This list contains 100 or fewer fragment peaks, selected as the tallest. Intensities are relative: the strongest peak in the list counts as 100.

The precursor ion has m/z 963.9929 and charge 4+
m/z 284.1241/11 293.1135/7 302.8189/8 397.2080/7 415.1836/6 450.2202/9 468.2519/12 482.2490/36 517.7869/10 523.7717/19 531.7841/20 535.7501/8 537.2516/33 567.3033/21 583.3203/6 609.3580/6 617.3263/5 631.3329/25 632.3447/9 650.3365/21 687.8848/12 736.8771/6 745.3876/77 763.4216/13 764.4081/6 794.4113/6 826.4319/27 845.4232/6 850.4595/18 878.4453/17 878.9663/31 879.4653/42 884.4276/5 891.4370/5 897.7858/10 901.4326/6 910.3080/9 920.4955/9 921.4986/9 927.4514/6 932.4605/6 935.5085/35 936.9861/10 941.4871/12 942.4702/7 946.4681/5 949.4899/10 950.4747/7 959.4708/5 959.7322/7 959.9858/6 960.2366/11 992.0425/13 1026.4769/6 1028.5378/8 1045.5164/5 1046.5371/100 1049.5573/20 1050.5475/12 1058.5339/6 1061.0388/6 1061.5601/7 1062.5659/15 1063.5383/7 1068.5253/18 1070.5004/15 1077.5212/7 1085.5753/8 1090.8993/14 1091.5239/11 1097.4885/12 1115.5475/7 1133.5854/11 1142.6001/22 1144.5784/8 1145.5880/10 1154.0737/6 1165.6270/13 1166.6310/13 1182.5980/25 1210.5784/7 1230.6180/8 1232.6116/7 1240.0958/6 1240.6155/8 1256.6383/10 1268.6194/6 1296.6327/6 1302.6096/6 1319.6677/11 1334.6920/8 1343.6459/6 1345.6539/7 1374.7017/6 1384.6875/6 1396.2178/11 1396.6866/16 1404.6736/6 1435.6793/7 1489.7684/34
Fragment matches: 284.1241 (int. PAD), 397.2080 (int. PADI), 415.1836 (int. LDAD), 450.2202 (y(4)), 482.2490 (b(8)^2), 523.7717 (y(10)^2), 531.7841 (b(9)^2), 537.2516 (y(5)), 567.3033 (b(10)^2), 609.3580 (int. PLGILD), 631.3329 (b(11)^2), 632.3447 (b(5)), 650.3365 (y(6)), 687.8848 (b(12)^2), 736.8771 (b(13)-17^2), 745.3876 (b(13)^2), 763.4216 (y(7)), 826.4319 (b(7)), 845.4232 (b(23)^3), 850.4595 (b(15)^2), 878.4453 (y(8)), 878.9663 (b(16)^2), 879.4653 (b(16)^2 iso1), 932.4605 (y(9)-17), 935.5085 (b(17)^2), 946.4681 (b(8)-17), 949.4899 (y(9)), 959.4708 (parent-18^4), 959.7322 (parent-17^4), 959.9858 (parent-17^4 iso1), 960.2366 (parent-17^4 iso2), 992.0425 (b(18)^2), 1028.5378 (y(10)-18), 1045.5164 (b(9)-17), 1046.5371 (y(10)), 1049.5573 (b(19)^2), 1062.5659 (b(9)), 1068.5253 (b(30)^3), 1077.5212 (y(21)^2), 1133.5854 (b(10)), 1142.6001 (b(21)^2), 1145.5880 (y(11)), 1182.5980 (y(23)^2), 1240.0958 (y(24)^2), 1296.6327 (y(25)^2), 1319.6677 (y(13)), 1345.6539 (b(25)-18^2), 1396.2178 (y(27)^2), 1489.7684 (b(13))
Interpretation: AYQIRGHHVAQLDPLGILDADLDSSVPADIISSTDK with a sodium ion in place of a proton (+21.982 Da); the site is not settled
Reliability: 90%
Protein: 2-oxoglutarate dehydrogenase complex component E1 (Ogdh, Q60597); Residues: 136-171; Species: Mus musculus

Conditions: Source species: Mus musculus. The sample: strain: NRAS-mutated mouse melanoma cells; material: cultured melanoma cells; medium: HAM F-12 with 10% fetal bovine serum; extract: anti-ARAF immunoprecipitation, on-bead tryptic digest. Protease used: trypsin. Instrument and fragmentation method: Q Exactive HF-X, HCD.